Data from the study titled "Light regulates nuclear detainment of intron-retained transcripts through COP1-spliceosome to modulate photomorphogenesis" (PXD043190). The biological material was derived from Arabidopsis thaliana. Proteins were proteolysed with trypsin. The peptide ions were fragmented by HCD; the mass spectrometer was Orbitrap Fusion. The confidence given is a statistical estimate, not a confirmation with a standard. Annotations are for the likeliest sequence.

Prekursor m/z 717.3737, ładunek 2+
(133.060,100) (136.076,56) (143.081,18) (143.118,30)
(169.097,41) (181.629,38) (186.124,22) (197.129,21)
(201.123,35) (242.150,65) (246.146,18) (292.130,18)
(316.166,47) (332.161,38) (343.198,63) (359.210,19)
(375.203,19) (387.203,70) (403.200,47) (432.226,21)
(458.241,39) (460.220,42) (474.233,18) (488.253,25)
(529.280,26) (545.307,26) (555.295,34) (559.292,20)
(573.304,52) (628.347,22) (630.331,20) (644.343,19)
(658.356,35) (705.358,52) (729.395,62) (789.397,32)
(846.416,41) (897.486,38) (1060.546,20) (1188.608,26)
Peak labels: y1 at 133.060; imm Y at 136.076; b2 at 143.081; b3 at 242.150; y2 at 246.146; internal-YAG at 292.130; internal-PAF at 316.166; internal-PAY at 332.161; b4 at 343.198; internal-PAFA at 387.203; internal-APAY at 403.200; internal-PAYAG at 460.220; internal-PAFAPA at 555.295; internal-PAYAGI at 573.304; b7 at 658.356; y7 at 705.358; b8 at 729.395; b10 at 897.486; b11 at 1060.546; b13 at 1188.608
Best candidate: AAVTPAFAPAYAGIN, probability 99%
Calculated mass: 1432.7351 Da
Mass error: -1.5 ppm
Neutral mass: 1432.733 Da
Termini: one end was not made by the enzyme
Residues whose order the peaks leave open: P5-F7, P9-A10, A12-G13